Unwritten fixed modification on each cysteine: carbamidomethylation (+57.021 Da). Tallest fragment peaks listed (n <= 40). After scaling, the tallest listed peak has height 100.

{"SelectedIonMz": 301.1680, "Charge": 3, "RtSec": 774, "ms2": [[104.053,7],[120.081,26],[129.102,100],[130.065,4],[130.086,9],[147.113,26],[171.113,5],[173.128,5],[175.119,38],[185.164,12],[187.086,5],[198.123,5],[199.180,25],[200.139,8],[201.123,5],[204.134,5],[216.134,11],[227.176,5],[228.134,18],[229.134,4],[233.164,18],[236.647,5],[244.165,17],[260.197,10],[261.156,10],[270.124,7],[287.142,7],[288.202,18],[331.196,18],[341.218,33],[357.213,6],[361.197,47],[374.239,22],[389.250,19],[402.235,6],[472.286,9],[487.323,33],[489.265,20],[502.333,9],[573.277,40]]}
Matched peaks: 173.128 a2, 175.119 y1, 201.123 b2, 287.142 y4^2, 361.197 y2, 573.277 y4
Proposed sequence: ISKPDWR, 95%
Mods: none; Molecular formula: C41H64N12O11; Calculated monoisotopic mass: 900.4818 Da; Precursor mass error: +0.5 ppm; Share of listed intensity explained: 21%; Cleavages seen: 4 of 6; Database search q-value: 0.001; Observed mass: 900.482 Da; Order not fixed by the main ion series: I1-S2, P4-D5

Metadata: This sample is of Arabidopsis thaliana origin. Recorded for this sample: material: anthers; time: flower stage 12-15; genotype: QQS overexpression (35S:QQS-Flag); extract: anti-FLAG immunoprecipitation. The protein sample was treated with trypsin for digestion. Instrument: LTQ; fragmentation: HCD.